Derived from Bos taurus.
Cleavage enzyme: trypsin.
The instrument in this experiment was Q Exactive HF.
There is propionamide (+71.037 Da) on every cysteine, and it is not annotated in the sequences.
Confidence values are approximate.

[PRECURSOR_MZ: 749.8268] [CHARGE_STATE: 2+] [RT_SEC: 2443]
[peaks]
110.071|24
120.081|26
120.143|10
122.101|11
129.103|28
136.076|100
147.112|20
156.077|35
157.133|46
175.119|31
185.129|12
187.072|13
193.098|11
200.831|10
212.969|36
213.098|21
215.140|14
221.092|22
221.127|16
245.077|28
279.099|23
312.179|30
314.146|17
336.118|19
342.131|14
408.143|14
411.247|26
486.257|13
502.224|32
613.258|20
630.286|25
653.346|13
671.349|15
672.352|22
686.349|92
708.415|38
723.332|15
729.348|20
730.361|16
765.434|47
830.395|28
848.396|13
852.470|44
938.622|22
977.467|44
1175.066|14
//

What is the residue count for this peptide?
Its length is 14 residues.

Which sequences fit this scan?
YGDGEFTVQSTTGH (99%)

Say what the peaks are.
156.077 (y1), 213.098 (y2), 314.146 (y3), 502.224 (y5), 630.286 (y6), 729.348 (y7), 830.395 (y8), 977.467 (y9), 221.092 (b2), 336.118 (b3), 613.258 (y6-NH3), 193.098 (a2), 110.071 (imm. H), 120.081 (imm. F), 136.076 (imm. Y)

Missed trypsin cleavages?
No missed sites.

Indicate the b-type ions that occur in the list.
b2 and b3.